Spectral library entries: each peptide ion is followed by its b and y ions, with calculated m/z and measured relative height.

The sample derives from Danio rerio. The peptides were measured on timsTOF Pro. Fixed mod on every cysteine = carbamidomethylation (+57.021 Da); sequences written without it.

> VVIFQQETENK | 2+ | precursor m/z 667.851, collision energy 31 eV
[199.144, 46] b2
[261.156, 100] y2
[312.228, 49] b3
[390.198, 21] y3
[459.297, 55] b4
[491.246, 64] y4
[587.355, 32] b5
[620.289, 81] y5
[715.414, 9] b6
[748.347, 65] y6
[844.456, 42] b7
[876.406, 91] y7
[1023.474, 29] y8
[1074.547, 10] b9
[1136.558, 54] y9
[1235.627, 20] y10

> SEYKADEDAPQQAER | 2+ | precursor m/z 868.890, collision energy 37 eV
[304.162, 58] y2
[375.199, 63] y3
[380.145, 63] b3
[508.240, 26] b4
[579.277, 71] b5
[631.316, 77] y5
[694.304, 26] b6
[728.369, 100] y6
[799.406, 33] y7
[823.347, 31] b7
[914.433, 54] y8
[938.374, 12] b8
[1009.411, 50] b9
[1043.475, 31] y9
[1158.502, 55] y10
[1229.539, 72] y11

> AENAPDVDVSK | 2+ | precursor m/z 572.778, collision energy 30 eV
[201.087, 3] b2
[234.145, 5] y2
[315.130, 29] b3
[333.213, 13] y3
[386.167, 12] b4
[448.240, 13] y4
[483.220, 3] b5
[547.309, 15] y5
[662.336, 13] y6
[759.388, 100] y7
[812.342, 5] b8
[830.425, 16] y8
[911.411, 5] b9
[944.468, 13] y9
[1073.511, 5] y10

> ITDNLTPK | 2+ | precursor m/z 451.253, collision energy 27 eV
[215.139, 61] b2
[244.166, 71] y2
[345.213, 61] y3
[444.209, 13] b4
[458.297, 40] y4
[572.340, 46] y5
[687.367, 14] y6
[788.415, 100] y7

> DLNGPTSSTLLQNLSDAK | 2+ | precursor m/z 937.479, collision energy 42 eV
[218.150, 22] y2
[229.118, 20] b2
[333.177, 30] y3
[343.161, 34] b3
[400.183, 34] b4
[420.209, 51] y4
[497.235, 14] b5
[533.293, 24] y5
[598.283, 11] b6
[647.336, 41] y6
[685.315, 20] b7
[772.347, 11] b8
[775.394, 100] y7
[873.395, 17] b9
[888.479, 34] y8
[986.479, 11] b10
[1001.563, 11] y9
[1099.563, 31] b11
[1102.610, 14] y10
[1189.642, 24] y11
[1276.674, 29] y12
[1377.722, 18] y13
[1531.796, 15] y15

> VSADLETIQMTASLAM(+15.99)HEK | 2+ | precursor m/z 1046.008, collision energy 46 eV
[258.145, 100] b3
[276.155, 77] y2
[373.172, 53] b4
[413.214, 59] y3
[486.256, 79] b5
[560.250, 70] y4
[615.298, 57] b6
[631.287, 56] y5
[716.346, 74] b7
[744.371, 41] y6
[829.430, 71] b8
[831.403, 90] y7
[902.440, 37] y8
[1134.528, 14] y10
[1262.587, 16] y11